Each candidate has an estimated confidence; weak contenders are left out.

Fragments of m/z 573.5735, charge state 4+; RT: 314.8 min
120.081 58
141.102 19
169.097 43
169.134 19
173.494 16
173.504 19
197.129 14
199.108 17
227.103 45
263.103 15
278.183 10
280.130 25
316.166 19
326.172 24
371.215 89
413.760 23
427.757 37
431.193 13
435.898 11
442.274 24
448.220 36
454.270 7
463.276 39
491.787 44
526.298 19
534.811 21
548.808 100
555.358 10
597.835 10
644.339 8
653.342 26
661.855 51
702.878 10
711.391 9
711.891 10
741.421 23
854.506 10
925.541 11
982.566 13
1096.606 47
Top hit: (+304.21)-HIADLAGNPEVILPVPAFN (prob. 99%)
Modified residues: a TMTpro tag on the N-terminus
Elemental formula: C100[13C]7H168N24[15N]2O29
Monoisotopic mass: 2290.2646 Da
Precursor error: +0.1 ppm
Share of listed intensity explained: 89%
Backbone bonds with an ion: 12 of 18
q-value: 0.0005
Neutral mass: 2290.265 Da
Residues whose order the peaks leave open: A3-D4, P9-E10, P14-V15, P16-A17, F18-N19
Annotated peaks: y2 280.130, y4 448.220, y6 644.339, b1 442.274, b2 555.358, b2^2 278.183, b4 741.421, b4^2 371.215, b5 854.506, b5^2 427.757, b6 925.541, b6^2 463.276, b7 982.566, b7^2 491.787, b8 1096.606, b8^2 548.808, b10^2 661.855, b11^2 711.391, y2-NH3 263.103, y4-NH3 431.193, b6-H2O^2 454.270, b10-NH3^2 653.342, b11-NH3^2 702.878, int. PA-CO 141.102, int. PA 169.097, int. PV-CO 169.134, int. PV 197.129, int. PE-CO 199.108, int. PE 227.103, int. PAF 316.166, int. PEV 326.172, immonium F 120.081, b11^2 iso1 711.891

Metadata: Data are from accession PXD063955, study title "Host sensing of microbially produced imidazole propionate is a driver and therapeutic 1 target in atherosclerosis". The sample was prepared from Mus musculus. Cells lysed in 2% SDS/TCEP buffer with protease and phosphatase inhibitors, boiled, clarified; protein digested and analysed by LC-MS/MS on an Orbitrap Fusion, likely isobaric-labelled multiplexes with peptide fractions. For digestion, trypsin was used. Instrument: Orbitrap Fusion, HCD.